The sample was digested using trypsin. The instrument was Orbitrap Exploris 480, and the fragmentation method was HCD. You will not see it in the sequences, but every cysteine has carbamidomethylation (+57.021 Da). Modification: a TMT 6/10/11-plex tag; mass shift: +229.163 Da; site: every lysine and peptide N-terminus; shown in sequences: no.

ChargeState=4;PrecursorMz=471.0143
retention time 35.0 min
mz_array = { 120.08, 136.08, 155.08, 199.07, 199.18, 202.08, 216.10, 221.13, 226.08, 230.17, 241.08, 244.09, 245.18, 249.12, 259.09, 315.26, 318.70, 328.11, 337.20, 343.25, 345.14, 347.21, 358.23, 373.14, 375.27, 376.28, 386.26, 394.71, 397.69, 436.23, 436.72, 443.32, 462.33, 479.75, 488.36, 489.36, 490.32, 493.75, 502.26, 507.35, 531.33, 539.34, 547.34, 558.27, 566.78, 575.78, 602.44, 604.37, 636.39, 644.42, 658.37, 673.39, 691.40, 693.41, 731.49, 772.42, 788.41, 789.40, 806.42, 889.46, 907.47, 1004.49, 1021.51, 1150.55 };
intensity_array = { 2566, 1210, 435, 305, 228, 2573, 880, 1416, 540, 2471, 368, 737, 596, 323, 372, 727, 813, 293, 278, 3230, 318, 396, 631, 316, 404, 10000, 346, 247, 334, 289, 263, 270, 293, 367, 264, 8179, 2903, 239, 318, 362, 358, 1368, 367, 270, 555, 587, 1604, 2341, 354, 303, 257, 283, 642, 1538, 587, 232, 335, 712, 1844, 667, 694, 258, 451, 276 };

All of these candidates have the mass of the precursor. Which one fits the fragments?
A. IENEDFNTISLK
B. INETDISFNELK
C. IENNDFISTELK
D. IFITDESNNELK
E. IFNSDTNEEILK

Best fit: E

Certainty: very strong, 99%
Peak identities: 120.08 is Imm-F; 216.10 is TN internal; 226.08 is NE-H2O internal; 230.17 is tag ion; 241.08 is EE-H2O internal; 244.09 is NE internal; 245.18 is y2++; 259.09 is EE internal; 315.26 is a1+; 343.25 is b1+; 345.14 is TNE internal; 373.14 is NEE internal; 376.28 is y1+; 462.33 is a2+; 489.36 is y2+; 490.32 is b2+; 602.44 is y3+; 604.37 is b3+; 673.39 is b4-H2O+; 691.40 is b4+; 731.49 is y4+; 788.41 is b5-H2O+; 789.40 is b5-NH3+; 806.42 is b5+; 889.46 is b6-H2O+; 907.47 is b6+; 1004.49 is b7-NH3+; 1021.51 is b7+; 1150.55 is b8+